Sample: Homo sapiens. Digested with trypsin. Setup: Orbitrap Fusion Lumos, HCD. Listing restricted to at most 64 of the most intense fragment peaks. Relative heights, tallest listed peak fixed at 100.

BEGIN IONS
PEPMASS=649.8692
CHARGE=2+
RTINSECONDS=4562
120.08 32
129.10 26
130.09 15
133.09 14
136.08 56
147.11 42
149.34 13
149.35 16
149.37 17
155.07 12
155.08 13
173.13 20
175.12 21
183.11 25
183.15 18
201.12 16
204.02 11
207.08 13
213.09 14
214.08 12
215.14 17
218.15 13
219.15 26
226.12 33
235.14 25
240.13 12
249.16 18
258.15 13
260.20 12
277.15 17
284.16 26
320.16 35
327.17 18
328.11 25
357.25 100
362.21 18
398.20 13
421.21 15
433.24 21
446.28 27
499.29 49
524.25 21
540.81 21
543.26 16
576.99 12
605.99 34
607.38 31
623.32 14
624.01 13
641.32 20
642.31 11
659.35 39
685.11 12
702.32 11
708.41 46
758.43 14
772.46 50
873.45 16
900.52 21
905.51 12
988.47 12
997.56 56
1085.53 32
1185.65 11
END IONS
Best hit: ISTPQTNTVPIK [99%]
PTMs: none; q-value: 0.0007; Observed mass: 1297.724 Da
Ions assigned: 147.11: y1; 260.20: y2; 357.25: y3; 772.46: y7; 900.52: y8; 997.56: y9; 499.29: y9++; 1185.65: y11; 201.12: b2; 129.10: y1-H2O; 130.09: y1-NH3; 540.81: y10-H2O++; 183.11: b2-H2O; 284.16: b3-H2O; 173.13: a2; 327.17: TPQ internal; 641.32: PQTNTV internal